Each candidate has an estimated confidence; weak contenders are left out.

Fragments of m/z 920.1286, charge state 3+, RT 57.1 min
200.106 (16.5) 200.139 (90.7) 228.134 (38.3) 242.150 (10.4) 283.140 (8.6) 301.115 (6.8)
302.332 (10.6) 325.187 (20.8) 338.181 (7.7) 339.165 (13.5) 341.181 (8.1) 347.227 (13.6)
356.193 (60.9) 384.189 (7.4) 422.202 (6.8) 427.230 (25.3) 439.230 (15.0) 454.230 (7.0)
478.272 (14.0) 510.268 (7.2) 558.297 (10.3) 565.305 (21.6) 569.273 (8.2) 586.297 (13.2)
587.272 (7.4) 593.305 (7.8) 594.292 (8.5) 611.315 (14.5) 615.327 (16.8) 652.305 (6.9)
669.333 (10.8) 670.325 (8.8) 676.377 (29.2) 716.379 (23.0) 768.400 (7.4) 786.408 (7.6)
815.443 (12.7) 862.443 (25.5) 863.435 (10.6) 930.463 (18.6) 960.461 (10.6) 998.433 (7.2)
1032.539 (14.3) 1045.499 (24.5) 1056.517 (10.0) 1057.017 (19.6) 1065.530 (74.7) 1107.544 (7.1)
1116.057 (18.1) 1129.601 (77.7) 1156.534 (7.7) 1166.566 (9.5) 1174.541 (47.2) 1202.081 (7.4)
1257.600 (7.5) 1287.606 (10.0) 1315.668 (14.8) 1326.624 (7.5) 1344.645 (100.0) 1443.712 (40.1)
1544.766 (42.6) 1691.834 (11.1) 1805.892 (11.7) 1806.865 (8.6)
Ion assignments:
347.227 → y3 +SLK
478.272 → y4 +M
615.327 → y5 +H
716.379 → y6 +T
815.443 → y7 +V
930.463 → y8 +D
1045.499 → y9 +D
1174.541 → y10 +E
1344.645 → y12 +GI
1443.712 → y13 +V
1544.766 → y14 +T
1691.834 → y15 +F
1805.892 → y16 +N
960.461 → y17++ +N
1065.530 → y19++ +PL
1116.057 → y20++ +T
1166.566 → y21++ +T
1202.081 → y22++ +A
228.134 → b2 +NL
356.193 → b3 +Q
427.230 → b4 +A
1315.668 → b12
1156.534 → y10-H2O
1326.624 → y12-H2O
1056.517 → y19-H2O++
1057.017 → y19-NH3++
1107.544 → y20-NH3++
1257.600 → y23-NH3++
338.181 → b3-H2O
339.165 → b3-NH3
510.268 → b5-H2O
611.315 → b6-H2O
200.139 → a2
242.150 → internal LQ
325.187 → internal PLN
439.230 → internal PLNN
586.297 → internal PLNNF
Possible peptides: {"NLQATTPLNNFTVGIEDDVTHMSLK": "secure"}
Modified residues: none
Theoretical neutral mass: 2757.3643 Da
Bonds covered: 19 of 24
Precursor neutral mass: 2757.364 Da
Probably co-isolated: EGNVTLELGC(cam)QQIWPGLGEPVASFR/3 at m/z 919.79, with b3 301.115, y6 676.377, y8 862.443, y11 1129.601

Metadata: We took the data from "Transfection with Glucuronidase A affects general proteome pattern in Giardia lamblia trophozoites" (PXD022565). The sample was obtained from Giardia duodenalis assemblage B. Conditions of this sample: strain: WBC6; material: trophozoites; genotype: wild type (untransfected); medium: modified TYI-S-33. The digestion used trypsin. MS/MS on Q Exactive HF, fragmentation by HCD.